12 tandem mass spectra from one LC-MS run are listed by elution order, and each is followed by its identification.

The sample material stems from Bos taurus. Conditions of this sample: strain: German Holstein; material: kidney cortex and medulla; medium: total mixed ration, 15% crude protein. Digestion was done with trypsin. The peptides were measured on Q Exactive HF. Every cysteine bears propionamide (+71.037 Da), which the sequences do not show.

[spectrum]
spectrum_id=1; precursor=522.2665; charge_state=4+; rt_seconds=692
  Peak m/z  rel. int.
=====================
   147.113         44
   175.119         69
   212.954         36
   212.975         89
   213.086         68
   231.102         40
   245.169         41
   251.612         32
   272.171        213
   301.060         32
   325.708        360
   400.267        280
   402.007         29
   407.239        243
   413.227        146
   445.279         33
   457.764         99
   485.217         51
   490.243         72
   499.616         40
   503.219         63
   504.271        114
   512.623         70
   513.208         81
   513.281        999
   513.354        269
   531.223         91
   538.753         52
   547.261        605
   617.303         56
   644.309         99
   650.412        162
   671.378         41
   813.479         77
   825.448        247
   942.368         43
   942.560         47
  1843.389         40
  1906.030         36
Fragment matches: 147.113 (y1) | 445.279 (y4) | 671.378 (y6) | 825.448 (y8) | 413.227 (y8^2) | 513.281 (b4) | 490.243 (b8^2) | 547.261 (b9^2) | 538.753 (b9-NH3^2)
Likeliest peptide: KQQQQSHNNPAPGPEGQLK (0.90)
Share of listed intensity explained: 43%
Protein: Nucleobindin-1 (NUCB1, Q0P569)
Position in protein: 414-432
Species: Bos taurus
Stretches of unproven order: K1-Q4, Q5-N8, P10-A11, P12-G13, P14-E15, G16-L18
Apparently also in the isolation window: ETYHIKPR, charge 2, m/z 522.29; its peaks: 175.119 (y1) | 272.171 (y2) | 400.267 (y3) | 513.354 (y4) | 531.223 (b4) | 644.309 (b5) | 650.412 (y5) | 813.479 (y6)

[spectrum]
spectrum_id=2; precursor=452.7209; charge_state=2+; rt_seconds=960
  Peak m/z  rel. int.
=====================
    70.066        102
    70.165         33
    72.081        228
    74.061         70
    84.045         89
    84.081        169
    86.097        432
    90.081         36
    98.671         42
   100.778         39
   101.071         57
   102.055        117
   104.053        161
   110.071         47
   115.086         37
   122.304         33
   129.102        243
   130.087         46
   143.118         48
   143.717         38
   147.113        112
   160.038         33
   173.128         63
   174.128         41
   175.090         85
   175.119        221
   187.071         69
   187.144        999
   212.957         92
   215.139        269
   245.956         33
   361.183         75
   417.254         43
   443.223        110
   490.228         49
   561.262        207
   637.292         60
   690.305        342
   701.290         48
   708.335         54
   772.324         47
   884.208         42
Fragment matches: 175.119 (y1) | 361.183 (y3) | 490.228 (y4) | 561.262 (y5) | 690.305 (y6) | 215.139 (b2) | 74.061 (a1) | 187.144 (a2) | 187.071 (internal AD) | 84.045 (imm. E-H2O) | 86.097 (imm. L/I) | 102.055 (imm. E)
Likeliest peptide: TLEAEADR (0.99)
Share of listed intensity explained: 57%
Protein: Metalloendopeptidase OMA1, mitochondrial (OMA1, Q3SZN3)
Position in protein: 390-397
Species: Bos taurus
Stretches of unproven order: T1-L2, A6-D7

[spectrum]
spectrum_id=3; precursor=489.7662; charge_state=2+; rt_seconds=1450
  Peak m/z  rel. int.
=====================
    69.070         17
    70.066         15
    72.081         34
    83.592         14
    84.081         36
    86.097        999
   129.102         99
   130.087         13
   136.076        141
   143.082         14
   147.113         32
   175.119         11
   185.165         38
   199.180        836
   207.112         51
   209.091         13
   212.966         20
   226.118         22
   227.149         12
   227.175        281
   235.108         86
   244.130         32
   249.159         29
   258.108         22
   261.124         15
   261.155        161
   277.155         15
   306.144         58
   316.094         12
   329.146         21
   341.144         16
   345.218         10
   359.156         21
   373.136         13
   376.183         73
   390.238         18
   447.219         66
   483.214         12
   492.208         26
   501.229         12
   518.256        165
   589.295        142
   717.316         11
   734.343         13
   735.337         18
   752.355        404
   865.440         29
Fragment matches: 147.113 (y1) | 261.155 (y2) | 376.183 (y3) | 447.219 (y4) | 518.256 (y5) | 589.295 (y6) | 752.355 (y7) | 865.440 (y8) | 227.175 (b2) | 390.238 (b3) | 129.102 (y1-H2O) | 130.087 (y1-NH3) | 244.130 (y2-NH3) | 359.156 (y3-NH3) | 501.229 (y5-NH3) | 734.343 (y7-H2O) | 199.180 (a2) | 143.082 (internal AA) | 207.112 (internal YA-CO) | 235.108 (internal YA) | 249.159 (internal IY-CO) | 258.108 (internal AAD) | 277.155 (internal IY) | 306.144 (internal YAA) | 329.146 (internal AAAD) | 84.081 (imm. K-NH3) | 86.097 (imm. L/I) | 136.076 (imm. Y)
Likeliest peptide: IIYAAADNK (0.99)
Share of listed intensity explained: 92%
Stretches of unproven order: none

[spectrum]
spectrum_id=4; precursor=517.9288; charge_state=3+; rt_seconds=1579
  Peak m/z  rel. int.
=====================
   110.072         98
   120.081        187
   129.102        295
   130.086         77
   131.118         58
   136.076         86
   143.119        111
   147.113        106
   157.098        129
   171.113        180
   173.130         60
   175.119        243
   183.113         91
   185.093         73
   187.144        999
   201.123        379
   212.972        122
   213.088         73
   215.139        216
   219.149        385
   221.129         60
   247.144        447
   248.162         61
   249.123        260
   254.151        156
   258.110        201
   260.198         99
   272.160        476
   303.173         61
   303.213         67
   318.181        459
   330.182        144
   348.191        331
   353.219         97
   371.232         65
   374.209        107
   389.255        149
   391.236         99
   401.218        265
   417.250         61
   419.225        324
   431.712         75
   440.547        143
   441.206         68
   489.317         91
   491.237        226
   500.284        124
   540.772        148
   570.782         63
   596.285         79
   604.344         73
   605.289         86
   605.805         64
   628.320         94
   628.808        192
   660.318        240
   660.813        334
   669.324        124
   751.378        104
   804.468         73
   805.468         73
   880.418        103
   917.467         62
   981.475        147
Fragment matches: 175.119 (y1) | 303.213 (y2) | 489.317 (y4) | 604.344 (y5) | 751.378 (y6) | 880.418 (y7) | 981.475 (y8) | 491.237 (y8^2) | 540.772 (y9^2) | 605.289 (y10^2) | 669.324 (y11^2) | 215.139 (b2) | 431.712 (y7-H2O^2) | 917.467 (y8-CH4SO) | 596.285 (y10-H2O^2) | 660.318 (y11-H2O^2) | 660.813 (y11-NH3^2) | 187.144 (a2)
Likeliest peptide: TLQEVTEM(ox)DSVKR (0.99)
Share of listed intensity explained: 32%
Protein: Epiplakin 1 (EPPK1, A0A3Q1LMV9)
Species: Bos taurus
Stretches of unproven order: T1-L2, S10-V11

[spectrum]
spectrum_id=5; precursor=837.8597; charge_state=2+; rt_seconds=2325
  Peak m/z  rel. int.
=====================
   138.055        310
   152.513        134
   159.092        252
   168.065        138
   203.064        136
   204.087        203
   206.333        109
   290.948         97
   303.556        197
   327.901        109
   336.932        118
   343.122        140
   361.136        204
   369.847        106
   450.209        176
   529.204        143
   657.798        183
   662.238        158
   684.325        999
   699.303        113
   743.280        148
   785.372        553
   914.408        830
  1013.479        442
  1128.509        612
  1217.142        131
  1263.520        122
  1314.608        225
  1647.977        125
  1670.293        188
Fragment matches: 450.209 (y4) | 684.325 (y6) | 785.372 (y7) | 914.408 (y8) | 1013.479 (y9) | 1128.509 (y10) | 1314.608 (y11) | 657.798 (y11^2) | 203.064 (b2) | 361.136 (b4) | 662.238 (b6) | 343.122 (b4-H2O) | 529.204 (b5-H2O) | 159.092 (imm. W)
Likeliest peptide: SDGTWDVETPHGSMR (0.99)
Share of listed intensity explained: 68%
Protein: Dimethylglycine dehydrogenase (DMGDH, F1MDJ6)
Position in protein: 226-240
Species: Bos taurus
Stretches of unproven order: S1-D2, G3-T4, P10-H11, G12-R15

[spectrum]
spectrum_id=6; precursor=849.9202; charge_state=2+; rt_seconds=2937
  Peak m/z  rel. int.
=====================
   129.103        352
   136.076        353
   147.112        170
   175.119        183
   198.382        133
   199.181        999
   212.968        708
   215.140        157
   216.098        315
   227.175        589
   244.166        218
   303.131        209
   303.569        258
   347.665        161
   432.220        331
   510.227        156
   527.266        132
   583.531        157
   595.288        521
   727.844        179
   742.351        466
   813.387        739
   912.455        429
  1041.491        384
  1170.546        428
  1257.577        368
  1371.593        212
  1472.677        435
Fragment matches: 147.112 (y1) | 432.220 (y4) | 595.288 (y5) | 742.351 (y6) | 813.387 (y7) | 912.455 (y8) | 1041.491 (y9) | 1170.546 (y10) | 1257.577 (y11) | 1371.593 (y12) | 1472.677 (y13) | 227.175 (b2) | 129.103 (y1-H2O) | 727.844 (y13-H2O^2) | 199.181 (a2) | 215.140 (internal IT) | 216.098 (internal TN) | 303.131 (internal TNS) | 136.076 (imm. Y)
Likeliest peptide: LITNSEEVAFYNGNK (0.99)
Share of listed intensity explained: 78%
Protein: ATP binding cassette subfamily D member 3 (ABCD3, A0A3Q1LG95)
Position in protein: 272-286
Species: Bos taurus
Stretches of unproven order: N12-N14

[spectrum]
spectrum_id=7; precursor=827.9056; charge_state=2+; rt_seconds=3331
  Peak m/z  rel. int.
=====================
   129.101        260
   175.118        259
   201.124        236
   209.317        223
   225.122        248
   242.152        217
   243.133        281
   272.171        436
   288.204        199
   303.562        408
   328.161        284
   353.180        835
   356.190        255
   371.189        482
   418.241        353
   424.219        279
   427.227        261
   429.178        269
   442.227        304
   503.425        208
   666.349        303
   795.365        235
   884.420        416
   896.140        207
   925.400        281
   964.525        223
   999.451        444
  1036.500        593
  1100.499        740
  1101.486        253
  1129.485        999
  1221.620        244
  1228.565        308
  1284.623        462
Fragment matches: 175.118 (y1) | 288.204 (y2) | 666.349 (y5) | 884.420 (y7) | 999.451 (y8) | 1100.499 (y9) | 1284.623 (y11) | 243.133 (b2) | 371.189 (b3) | 442.227 (b4) | 795.365 (y6-H2O) | 1036.500 (y9-CH4SO) | 225.122 (b2-H2O) | 353.180 (b3-H2O) | 424.219 (b4-H2O)
Likeliest peptide: ELQALTDAM(ox)YTNLR (0.99)
Share of listed intensity explained: 51%
Protein: Prostacyclin synthase (PTGIS, Q29626)
Position in protein: 132-145
Species: Bos taurus
Stretches of unproven order: E1-L2, A8-M9, Y10-N12

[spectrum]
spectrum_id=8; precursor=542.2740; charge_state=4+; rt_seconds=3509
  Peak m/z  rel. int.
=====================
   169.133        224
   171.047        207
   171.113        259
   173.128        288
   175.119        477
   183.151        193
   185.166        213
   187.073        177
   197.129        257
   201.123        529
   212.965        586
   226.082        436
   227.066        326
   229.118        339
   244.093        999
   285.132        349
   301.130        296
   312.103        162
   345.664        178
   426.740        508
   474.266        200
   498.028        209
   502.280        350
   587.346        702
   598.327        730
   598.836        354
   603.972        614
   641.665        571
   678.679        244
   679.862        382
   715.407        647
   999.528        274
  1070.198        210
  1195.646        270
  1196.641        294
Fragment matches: 175.119 (y1) | 474.266 (y4) | 587.346 (y5) | 715.407 (y6) | 426.740 (y7^2) | 999.528 (y8) | 1195.646 (y10) | 598.327 (y10^2) | 679.862 (y11^2) | 603.972 (y15^3) | 641.665 (y16^3) | 244.093 (b2) | 226.082 (b2-H2O) | 227.066 (b2-NH3) | 169.133 (internal PV-CO) | 171.113 (internal AV) | 197.129 (internal PV) | 201.123 (internal ID-CO) | 229.118 (internal ID) | 285.132 (internal FH) | 301.130 (internal HY) | 1196.641 (y10 isotope)
Likeliest peptide: DQIDAQHYPVFHQLEAVR (0.99)
Share of listed intensity explained: 74%
Protein: Phenylalanine--tRNA ligase, mitochondrial (FARS2, Q08D87)
Position in protein: 176-193
Species: Bos taurus
Stretches of unproven order: D1-Q2, D4-H7, P9-V10, E15-V17

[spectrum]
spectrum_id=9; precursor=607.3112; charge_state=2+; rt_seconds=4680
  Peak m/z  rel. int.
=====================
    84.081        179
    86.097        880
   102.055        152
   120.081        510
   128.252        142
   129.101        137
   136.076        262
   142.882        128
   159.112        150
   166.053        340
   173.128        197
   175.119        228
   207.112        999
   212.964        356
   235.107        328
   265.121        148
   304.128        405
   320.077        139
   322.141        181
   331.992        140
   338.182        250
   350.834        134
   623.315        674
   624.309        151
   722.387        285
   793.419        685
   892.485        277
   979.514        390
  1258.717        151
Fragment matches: 175.119 (y1) | 338.182 (y2) | 623.315 (y5) | 722.387 (y6) | 793.419 (y7) | 892.485 (y8) | 979.514 (y9) | 235.107 (b2) | 322.141 (b3) | 304.128 (b3-H2O) | 207.112 (a2) | 102.055 (imm. E) | 120.081 (imm. F) | 136.076 (imm. Y)
Likeliest peptide: SFSVAVGVEYR (0.99)
Share of listed intensity explained: 63%
Stretches of unproven order: S1-F2, G7-E9

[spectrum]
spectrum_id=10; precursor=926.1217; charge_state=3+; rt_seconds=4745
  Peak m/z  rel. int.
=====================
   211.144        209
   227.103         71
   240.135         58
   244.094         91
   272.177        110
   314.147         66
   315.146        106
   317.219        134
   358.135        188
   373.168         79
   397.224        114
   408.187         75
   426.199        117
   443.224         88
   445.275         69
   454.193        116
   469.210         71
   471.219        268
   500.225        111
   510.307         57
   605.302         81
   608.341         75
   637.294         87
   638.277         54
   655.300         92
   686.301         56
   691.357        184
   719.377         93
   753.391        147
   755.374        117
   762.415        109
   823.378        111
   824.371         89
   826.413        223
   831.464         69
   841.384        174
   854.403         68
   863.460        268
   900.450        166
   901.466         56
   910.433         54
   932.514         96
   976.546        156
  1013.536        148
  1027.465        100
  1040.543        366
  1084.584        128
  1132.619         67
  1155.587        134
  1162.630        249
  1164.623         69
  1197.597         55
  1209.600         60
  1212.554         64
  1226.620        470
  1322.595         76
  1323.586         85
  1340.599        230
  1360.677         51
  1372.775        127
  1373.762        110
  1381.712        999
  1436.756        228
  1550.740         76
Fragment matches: 317.219 (y3) | 445.275 (y4) | 608.341 (y5) | 755.374 (y6) | 826.413 (y7) | 1040.543 (y9) | 1226.620 (y10) | 1436.756 (y12) | 373.168 (b3) | 655.300 (b6) | 841.384 (b7) | 1027.465 (b8) | 1212.554 (b10) | 1340.599 (b11) | 1550.740 (b13) | 762.415 (y7-CH4SO) | 863.460 (y8-CH4SO) | 910.433 (y8-NH3) | 976.546 (y9-CH4SO) | 1162.630 (y10-CH4SO) | 1209.600 (y10-NH3) | 605.302 (y10-NH3^2) | 240.135 (b2-H2O) | 469.210 (b4-H2O) | 637.294 (b6-H2O) | 638.277 (b6-NH3) | 823.378 (b7-H2O) | 1322.595 (b11-H2O) | 1323.586 (b11-NH3) | 314.147 (internal QGQ) | 397.224 (internal PIW) | 500.225 (internal WQGQ) | 510.307 (internal PIWL)
Likeliest peptide: EKDNPAWWQGQPIWLTAM(ox)YQGLK (0.99)
Share of listed intensity explained: 50%
Protein: Ectonucleotide pyrophosphatase/phosphodiesterase family member 3 (ENPP3, P15396)
Position in protein: 243-265
Species: Bos taurus
Stretches of unproven order: E1-D3, N4-A6, Q9-G10, P12-I13, L15-T16, G21-K23
Apparently also in the isolation window: DGANLPEAALFSSYQLR, charge 2, m/z 926.46; its peaks: 244.094 (b3) | 358.135 (b4) | 471.219 (b5) | 753.391 (y6) | 900.450 (y7) | 1013.536 (y8) | 1084.584 (y9) | 1381.712 (y12)

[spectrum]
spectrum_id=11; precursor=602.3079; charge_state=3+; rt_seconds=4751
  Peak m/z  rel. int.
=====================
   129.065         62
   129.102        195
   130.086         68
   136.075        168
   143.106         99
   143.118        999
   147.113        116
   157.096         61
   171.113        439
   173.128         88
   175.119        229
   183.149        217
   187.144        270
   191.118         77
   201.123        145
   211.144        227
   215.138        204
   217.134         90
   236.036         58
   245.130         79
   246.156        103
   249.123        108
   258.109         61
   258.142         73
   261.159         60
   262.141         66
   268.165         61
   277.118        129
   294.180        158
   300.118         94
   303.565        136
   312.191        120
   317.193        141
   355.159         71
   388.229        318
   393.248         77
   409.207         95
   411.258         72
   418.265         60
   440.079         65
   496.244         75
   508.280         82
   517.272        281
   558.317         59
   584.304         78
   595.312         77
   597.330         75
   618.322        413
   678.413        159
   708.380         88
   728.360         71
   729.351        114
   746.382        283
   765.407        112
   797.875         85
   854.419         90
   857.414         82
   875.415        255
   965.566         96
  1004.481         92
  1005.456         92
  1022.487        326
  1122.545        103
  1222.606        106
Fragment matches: 175.119 (y1) | 246.156 (y2) | 317.193 (y3) | 388.229 (y4) | 517.272 (y5) | 618.322 (y6) | 746.382 (y7) | 875.415 (y8) | 1022.487 (y9) | 1222.606 (y11) | 171.113 (b2) | 258.142 (b3) | 728.360 (y7-H2O) | 729.351 (y7-NH3) | 857.414 (y8-H2O) | 1004.481 (y9-H2O) | 1005.456 (y9-NH3) | 355.159 (b4-H2O) | 765.407 (b8-H2O) | 143.118 (a2) | 173.128 (internal IS-CO) | 183.149 (internal PL-CO) | 187.144 (internal LT-CO) | 201.123 (internal IS) | 211.144 (internal PL) | 215.138 (internal LT) | 249.123 (internal FE-CO) | 258.109 (internal EQ) | 277.118 (internal FE) | 294.180 (internal PLT-H2O) | 300.118 (internal SDP) | 312.191 (internal PLT) | 411.258 (internal PLTV)
Likeliest peptide: GISDPLTVFEQTEAAAR (0.99)
Share of listed intensity explained: 70%
Protein: Alkylglycerone-phosphate synthase (AGPS, A0A3Q1NBU3)
Position in protein: 642-658
Species: Bos taurus
Stretches of unproven order: G1-I2, D4-L6, T7-V8

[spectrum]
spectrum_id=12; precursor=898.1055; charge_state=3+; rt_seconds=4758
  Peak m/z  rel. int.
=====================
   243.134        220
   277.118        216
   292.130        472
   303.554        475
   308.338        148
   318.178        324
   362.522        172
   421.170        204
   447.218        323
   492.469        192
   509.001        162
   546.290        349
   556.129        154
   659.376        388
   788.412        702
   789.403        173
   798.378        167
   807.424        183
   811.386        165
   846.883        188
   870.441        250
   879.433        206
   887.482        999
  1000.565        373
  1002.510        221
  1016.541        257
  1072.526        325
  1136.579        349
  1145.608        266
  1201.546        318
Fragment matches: 318.178 (y3) | 447.218 (y4) | 546.290 (y5) | 659.376 (y6) | 788.412 (y7) | 887.482 (y8) | 1000.565 (y9) | 1136.579 (y21^2) | 292.130 (b3) | 421.170 (b4) | 846.883 (b16^2) | 870.441 (y8-NH3) | 879.433 (y16-H2O^2) | 243.134 (internal EL) | 277.118 (internal FE)
Likeliest peptide: SGFEPASLKEEMGEEAIVELVENGK (0.90)
Share of listed intensity explained: 62%
Protein: Myosin-9 (MYH9, F1MQ37)
Position in protein: 39-63
Species: Bos taurus
Stretches of unproven order: S1-F3, P5-A16, N23-K25